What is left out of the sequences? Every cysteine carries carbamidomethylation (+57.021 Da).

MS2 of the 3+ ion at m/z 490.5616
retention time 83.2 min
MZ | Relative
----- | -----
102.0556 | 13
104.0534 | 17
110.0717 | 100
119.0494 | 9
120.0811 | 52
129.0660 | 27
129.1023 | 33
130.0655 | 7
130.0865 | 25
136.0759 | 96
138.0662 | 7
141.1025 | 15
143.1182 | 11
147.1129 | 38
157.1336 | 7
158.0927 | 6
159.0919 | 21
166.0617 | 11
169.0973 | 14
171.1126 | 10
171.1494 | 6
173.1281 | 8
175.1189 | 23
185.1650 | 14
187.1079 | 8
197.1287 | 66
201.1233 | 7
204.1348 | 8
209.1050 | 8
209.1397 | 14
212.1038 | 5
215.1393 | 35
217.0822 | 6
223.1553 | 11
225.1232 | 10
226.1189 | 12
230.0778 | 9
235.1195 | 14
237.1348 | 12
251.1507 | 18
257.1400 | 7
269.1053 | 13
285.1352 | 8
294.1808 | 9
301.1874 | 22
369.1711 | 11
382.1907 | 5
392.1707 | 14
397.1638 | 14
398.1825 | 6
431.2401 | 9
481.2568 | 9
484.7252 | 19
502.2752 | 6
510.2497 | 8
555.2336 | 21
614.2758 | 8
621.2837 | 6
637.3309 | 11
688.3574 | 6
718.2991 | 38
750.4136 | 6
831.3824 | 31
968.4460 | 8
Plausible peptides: {"EIGAMHLYYGCR": 0.99}
Modifications: only the fixed ones; Monoisotopic mass: 1468.6591 Da; Precursor error: +2.6 ppm; Explained intensity: 50%; Cleavages seen: 7 of 11; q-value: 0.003; Species: Caenorhabditis elegans; Measured neutral mass: 1468.663 Da; Order not fixed by the main ion series: E1-I2, G3-M5, G10-C11
Peak labels: 175.1189 is y(1); 392.1707 is y(3); 555.2336 is y(4); 718.2991 is y(5); 831.3824 is y(6); 968.4460 is y(7); 484.7252 is y(7)^2; 614.2758 is y(10)^2; 158.0927 is y(1)-NH3; 225.1232 is b(2)-H2O; 621.2837 is b(6)-H2O; 102.0556 is a(1); 215.1393 is a(2); 129.0660 is int(GA); 143.1182 is int(IG-CO); 171.1126 is int(IG); 223.1553 is int(HL-CO); 251.1507 is int(HL); 269.1053 is int(MH); 382.1907 is int(MHL); 397.1638 is int(GAMH); 104.0534 is imm(M); 110.0717 is imm(H); 136.0759 is imm(Y)

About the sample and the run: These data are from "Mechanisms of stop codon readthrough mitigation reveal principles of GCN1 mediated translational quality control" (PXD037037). The study's record names Caenorhabditis elegans and Homo sapiens. Protein cleavage by trypsin. Fragmentation: HCD; instrument: Q Exactive HF.